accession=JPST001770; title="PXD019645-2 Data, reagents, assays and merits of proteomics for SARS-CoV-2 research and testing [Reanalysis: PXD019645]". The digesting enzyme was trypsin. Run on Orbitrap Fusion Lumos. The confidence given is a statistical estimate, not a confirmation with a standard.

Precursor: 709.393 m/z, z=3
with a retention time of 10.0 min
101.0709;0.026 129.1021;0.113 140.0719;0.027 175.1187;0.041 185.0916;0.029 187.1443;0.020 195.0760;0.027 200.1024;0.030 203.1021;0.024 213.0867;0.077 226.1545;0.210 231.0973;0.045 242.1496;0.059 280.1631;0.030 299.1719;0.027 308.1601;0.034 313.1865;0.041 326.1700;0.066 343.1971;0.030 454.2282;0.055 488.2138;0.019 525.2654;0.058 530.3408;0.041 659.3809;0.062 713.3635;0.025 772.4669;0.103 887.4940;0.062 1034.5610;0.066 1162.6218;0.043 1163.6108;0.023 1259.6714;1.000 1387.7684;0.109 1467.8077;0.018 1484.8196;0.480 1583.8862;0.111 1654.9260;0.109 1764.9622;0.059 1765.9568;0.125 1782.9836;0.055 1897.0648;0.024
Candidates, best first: {"ETLQAVPKPGAFDLEQVKR": "99%"}
Elemental formula: C95H156N26O29 | Bonds covered: 14 of 18 | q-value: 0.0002 | Precursor neutral mass: 2125.157 Da | Order not shown by the fragments: E1-T2, G10-A11, Q16-K18
Matched peaks: 175.1187 is y1, 530.3408 is y4, 659.3809 is y5, 772.4669 is y6, 887.4940 is y7, 1034.5610 is y8, 1162.6218 is y10, 1259.6714 is y11, 1387.7684 is y12, 1484.8196 is y13, 1583.8862 is y14, 1654.9260 is y15, 1782.9836 is y16, 231.0973 is b2, 1764.9622 is y16-H2O, 1765.9568 is y16-NH3, 213.0867 is b2-H2O, 326.1700 is b3-H2O, 454.2282 is b4-H2O, 525.2654 is b5-H2O, 203.1021 is a2, 200.1024 is internal-QA, 226.1545 is internal-PK, 242.1496 is internal-LQ, 299.1719 is internal-QAV, 313.1865 is internal-LQA, 343.1971 is internal-TLQ, 488.2138 is internal-PGAFD, 101.0709 is imm. Q